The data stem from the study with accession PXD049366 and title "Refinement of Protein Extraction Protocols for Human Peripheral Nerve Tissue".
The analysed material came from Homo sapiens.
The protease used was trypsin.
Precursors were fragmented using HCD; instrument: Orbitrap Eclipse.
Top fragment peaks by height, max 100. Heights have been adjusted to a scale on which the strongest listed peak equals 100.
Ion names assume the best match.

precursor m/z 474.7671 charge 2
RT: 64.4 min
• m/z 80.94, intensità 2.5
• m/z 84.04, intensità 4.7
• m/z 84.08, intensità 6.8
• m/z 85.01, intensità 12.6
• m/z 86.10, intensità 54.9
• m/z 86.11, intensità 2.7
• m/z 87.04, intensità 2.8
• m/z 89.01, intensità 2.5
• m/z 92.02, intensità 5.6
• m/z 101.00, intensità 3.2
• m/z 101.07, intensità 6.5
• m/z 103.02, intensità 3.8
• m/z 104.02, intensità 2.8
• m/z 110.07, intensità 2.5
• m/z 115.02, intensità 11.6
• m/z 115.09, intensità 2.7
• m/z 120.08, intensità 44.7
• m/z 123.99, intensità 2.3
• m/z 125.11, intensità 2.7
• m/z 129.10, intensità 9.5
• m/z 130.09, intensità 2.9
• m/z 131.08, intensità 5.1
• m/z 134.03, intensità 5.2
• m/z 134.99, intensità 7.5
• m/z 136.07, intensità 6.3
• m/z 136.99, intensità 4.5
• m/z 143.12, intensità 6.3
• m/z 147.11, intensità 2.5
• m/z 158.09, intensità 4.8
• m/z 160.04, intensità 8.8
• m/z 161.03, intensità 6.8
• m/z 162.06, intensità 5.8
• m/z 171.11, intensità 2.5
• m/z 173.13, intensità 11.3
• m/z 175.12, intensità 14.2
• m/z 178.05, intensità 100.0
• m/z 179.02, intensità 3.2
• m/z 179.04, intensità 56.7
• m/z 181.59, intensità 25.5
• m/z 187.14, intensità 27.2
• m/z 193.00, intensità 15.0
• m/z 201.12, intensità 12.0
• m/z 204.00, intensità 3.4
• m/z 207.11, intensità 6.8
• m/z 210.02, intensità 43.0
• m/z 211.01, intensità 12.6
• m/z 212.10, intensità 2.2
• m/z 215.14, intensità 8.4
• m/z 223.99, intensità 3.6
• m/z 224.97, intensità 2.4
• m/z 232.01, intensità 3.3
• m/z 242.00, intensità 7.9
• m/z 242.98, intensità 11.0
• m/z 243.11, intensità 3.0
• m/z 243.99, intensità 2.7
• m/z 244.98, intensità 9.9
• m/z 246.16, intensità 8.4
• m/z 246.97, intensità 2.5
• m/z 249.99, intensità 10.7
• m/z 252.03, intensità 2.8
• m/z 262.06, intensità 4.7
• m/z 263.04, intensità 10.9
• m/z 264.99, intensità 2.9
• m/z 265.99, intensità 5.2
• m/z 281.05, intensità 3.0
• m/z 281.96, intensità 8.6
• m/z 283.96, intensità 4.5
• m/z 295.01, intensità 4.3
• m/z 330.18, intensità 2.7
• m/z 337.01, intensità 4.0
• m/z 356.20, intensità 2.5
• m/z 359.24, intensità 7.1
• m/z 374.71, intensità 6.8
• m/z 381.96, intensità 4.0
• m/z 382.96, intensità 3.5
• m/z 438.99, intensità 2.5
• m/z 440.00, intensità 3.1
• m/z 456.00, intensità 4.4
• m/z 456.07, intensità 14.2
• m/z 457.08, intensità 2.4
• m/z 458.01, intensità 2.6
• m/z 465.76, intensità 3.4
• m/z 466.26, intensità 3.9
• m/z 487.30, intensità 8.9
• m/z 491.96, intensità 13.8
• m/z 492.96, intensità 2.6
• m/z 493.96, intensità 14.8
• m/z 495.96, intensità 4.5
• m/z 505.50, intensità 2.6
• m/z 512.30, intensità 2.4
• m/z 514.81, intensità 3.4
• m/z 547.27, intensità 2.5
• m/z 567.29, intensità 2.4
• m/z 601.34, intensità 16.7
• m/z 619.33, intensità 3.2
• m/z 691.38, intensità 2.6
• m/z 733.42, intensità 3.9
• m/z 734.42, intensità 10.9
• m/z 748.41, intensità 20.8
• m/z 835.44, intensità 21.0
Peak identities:
m/z 84.04: Imm-Q-NH3
m/z 86.10: Imm-L/I
m/z 101.07: Imm-Q
m/z 120.08: Imm-F
m/z 158.09: y1-NH3
m/z 173.13: a2
m/z 175.12: y1
m/z 201.12: b2
m/z 246.16: y2
m/z 330.18: b3-H2O
m/z 359.24: y3
m/z 374.71: y6(2+)
m/z 465.76: parent-H2O(2+)
m/z 466.26: parent-NH3(2+)
m/z 487.30: y4
m/z 601.34: y5
m/z 748.41: y6
m/z 835.44: y7
What it could be:
#1 LSFNQIAR (99%)
PTMs: none
Calculated mass: 947.5189 Da
Intensity explained: 28%
Bonds covered: 7 of 7
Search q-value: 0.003
Measured neutral mass: 947.520 Da
Stretches of unproven order: none